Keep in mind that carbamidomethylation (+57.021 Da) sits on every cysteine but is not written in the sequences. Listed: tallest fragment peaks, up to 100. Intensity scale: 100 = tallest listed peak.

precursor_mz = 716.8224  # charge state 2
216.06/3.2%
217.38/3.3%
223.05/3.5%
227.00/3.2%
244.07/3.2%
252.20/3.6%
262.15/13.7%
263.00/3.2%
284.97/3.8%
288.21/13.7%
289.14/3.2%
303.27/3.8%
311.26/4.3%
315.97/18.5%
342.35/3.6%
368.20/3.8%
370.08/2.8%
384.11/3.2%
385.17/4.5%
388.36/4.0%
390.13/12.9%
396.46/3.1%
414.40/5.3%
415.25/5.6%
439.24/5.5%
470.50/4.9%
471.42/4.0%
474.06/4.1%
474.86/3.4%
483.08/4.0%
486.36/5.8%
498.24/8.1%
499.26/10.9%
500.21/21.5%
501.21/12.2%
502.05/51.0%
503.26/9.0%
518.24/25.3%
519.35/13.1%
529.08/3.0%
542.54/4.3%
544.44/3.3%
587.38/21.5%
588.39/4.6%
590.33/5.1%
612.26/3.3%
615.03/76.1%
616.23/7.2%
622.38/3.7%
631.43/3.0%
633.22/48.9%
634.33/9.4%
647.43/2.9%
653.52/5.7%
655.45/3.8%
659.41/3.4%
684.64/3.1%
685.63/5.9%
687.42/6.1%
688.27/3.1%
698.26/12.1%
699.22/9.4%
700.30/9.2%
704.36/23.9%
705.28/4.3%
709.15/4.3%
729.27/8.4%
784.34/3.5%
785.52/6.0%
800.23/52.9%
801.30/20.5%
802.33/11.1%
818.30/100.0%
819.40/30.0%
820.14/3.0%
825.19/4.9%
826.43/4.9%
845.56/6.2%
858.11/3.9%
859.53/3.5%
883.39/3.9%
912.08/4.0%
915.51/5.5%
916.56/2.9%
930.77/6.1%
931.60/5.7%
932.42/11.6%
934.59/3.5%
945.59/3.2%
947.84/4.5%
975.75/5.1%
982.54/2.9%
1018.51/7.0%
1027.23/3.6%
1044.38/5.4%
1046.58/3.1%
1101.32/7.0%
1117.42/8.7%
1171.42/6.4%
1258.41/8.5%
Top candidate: (-17.03)-QGM(+15.99)WLNADQQSR
Match confidence: secure
Precursor error: +7.1 ppm; Backbone bonds with an ion: 9 of 11; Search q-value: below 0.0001; Protein match: Aerobic glycerol-3-phosphate dehydrogenase (glpD, P13035); Location: 473-484; Taxon: Escherichia coli; Order not shown by the fragments: Q1-M3
Marked peaks:
262.15 → y2+
390.13 → y3+
518.24 → y4+
633.22 → y5+
704.36 → y6+
818.30 → y7+
1117.42 → y9+
315.97 → b3+
502.05 → b4+
615.03 → b5+
729.27 → b6+
800.23 → b7+
1171.42 → b10+
1258.41 → b11+
244.07 → y2-H2O+
500.21 → y4-H2O+
288.21 → a3+
474.06 → a4+
587.38 → a5+
634.33 → y5+ 13C
705.28 → y6+ 13C
801.30 → b7+ 13C
819.40 → y7+ 13C

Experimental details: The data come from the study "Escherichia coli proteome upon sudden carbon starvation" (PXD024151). The sample is from Escherichia coli. The sample: material: cells. Digest: trypsin. The instrument was LTQ Orbitrap Elite, and the fragmentation method was CID. Fragment m/z values are accurate only to about 0.5.